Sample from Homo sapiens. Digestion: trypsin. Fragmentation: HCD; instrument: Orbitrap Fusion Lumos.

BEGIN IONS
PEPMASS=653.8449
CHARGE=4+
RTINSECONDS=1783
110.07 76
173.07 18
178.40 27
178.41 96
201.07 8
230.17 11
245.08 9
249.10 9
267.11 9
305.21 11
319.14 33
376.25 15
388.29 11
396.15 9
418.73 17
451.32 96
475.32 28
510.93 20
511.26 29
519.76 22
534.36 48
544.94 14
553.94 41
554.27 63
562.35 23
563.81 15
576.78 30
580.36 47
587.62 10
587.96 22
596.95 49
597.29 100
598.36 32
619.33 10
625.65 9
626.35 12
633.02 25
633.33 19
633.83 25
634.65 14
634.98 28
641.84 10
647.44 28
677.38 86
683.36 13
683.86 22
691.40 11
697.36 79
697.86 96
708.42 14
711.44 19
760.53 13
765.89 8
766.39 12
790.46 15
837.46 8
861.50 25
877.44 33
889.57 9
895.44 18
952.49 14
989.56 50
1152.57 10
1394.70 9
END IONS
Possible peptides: {"[+304.2071]-RPYDSDNLQHEELLM[+15.9949]K[+304.2071]": "firm"}
Molecular formula: C101[13C]14H184N26[15N]4O36S
Monoisotopic mass: 2611.3561 Da
Bond coverage: 11 of 15
Source protein: ELMO domain-containing protein 2 (ELMOD2, Q8IZ81)
Location: 118-133
Taxon: Homo sapiens
Precursor neutral mass: 2611.350 Da
Explained peaks: 110.07 (Imm-H); 305.21 (intact tag); 396.15 (int. HEE); 418.73 (b4^2); 451.32 (y1); 510.93 (b10^3); 511.26 (b10^3 13C); 519.76 (b6^2); 534.36 (y2-CH4SO); 553.94 (b11^3); 554.27 (b11^3 13C); 576.78 (b7^2); 596.95 (b12^3); 597.29 (b12^3 13C); 598.36 (y2); 633.33 (b8^2); 633.83 (b8^2 13C); 634.65 (b13^3); 634.98 (b13^3 13C); 647.44 (y3-CH4SO); 697.36 (b9^2); 697.86 (b9^2 13C); 711.44 (y3); 760.53 (y4-CH4SO); 765.89 (b10^2); 766.39 (b10^2 13C); 889.57 (y5-CH4SO); 1152.57 (b7)